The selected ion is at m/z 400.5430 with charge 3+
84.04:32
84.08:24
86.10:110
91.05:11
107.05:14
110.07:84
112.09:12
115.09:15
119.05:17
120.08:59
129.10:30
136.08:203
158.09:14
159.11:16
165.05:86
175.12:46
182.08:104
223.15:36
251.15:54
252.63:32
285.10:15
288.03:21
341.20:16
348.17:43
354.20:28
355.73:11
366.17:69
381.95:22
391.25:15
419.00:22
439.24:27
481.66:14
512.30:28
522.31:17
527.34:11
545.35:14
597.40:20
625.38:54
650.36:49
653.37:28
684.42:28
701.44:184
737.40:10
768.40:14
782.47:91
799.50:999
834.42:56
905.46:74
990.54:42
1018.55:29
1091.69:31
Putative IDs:
#1 HLDPSQRALY, probability 99%
Mods: none
Elemental formula: C53H82N16O16
Monoisotopic mass: 1198.6095 Da
Precursor error: -1.9 ppm
Share of listed intensity explained: 34%
Backbone bonds with an ion: 8 of 9
Measured neutral mass: 1198.607 Da
Order not shown by the fragments: H1-L2
Peak identities: 84.04 (immonium Q-NH3) | 86.10 (immonium L/I) | 110.07 (immonium H) | 112.09 (immonium R-NH3) | 136.08 (immonium Y) | 182.08 (y1) | 223.15 (a2) | 251.15 (b2) | 348.17 (b3-H2O) | 366.17 (b3) | 522.31 (y4) | 650.36 (y5) | 653.37 (int. PSQRAL) | 737.40 (y6) | 834.42 (b7) | 905.46 (b8) | 990.54 (a9) | 1018.55 (b9)

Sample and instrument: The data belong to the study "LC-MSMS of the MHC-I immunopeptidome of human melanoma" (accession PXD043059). Sample: Homo sapiens. Recorded for this sample: extract: MHC class I immunoprecipitated peptides. Enzyme field: none; sample not digested. Source instrument: orbitrap.